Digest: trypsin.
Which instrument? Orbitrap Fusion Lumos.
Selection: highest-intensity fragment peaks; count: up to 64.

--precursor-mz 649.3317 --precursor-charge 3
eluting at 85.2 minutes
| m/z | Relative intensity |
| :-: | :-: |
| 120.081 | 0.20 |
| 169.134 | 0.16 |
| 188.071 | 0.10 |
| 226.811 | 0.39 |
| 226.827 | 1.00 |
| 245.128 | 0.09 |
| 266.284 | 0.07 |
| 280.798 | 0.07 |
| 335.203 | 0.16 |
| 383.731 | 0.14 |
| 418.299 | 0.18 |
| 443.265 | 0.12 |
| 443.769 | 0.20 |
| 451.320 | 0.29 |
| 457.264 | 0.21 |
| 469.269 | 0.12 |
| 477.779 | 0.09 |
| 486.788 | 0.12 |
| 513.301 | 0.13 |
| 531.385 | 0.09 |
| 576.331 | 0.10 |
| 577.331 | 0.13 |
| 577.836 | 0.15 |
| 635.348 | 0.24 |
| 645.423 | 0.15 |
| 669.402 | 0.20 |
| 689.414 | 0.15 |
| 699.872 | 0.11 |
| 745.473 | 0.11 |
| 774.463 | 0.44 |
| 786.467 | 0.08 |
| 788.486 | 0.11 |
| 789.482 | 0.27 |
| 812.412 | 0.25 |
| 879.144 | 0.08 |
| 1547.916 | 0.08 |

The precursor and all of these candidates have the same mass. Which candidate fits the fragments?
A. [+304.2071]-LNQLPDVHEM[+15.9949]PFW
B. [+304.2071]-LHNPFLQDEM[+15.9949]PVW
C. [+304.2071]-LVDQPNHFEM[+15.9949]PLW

The answer is B. b and y ion matches: 1 for A, 8 for B and 1 for C.

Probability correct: 0.99
Peaks accounted for: 418.299: b1+ | 669.402: b3+ | 335.203: b3++ | 383.731: b4++ | 457.264: b5++ | 577.836: b7++ | 635.348: b8++ | 699.872: b9++ | 120.081: F immonium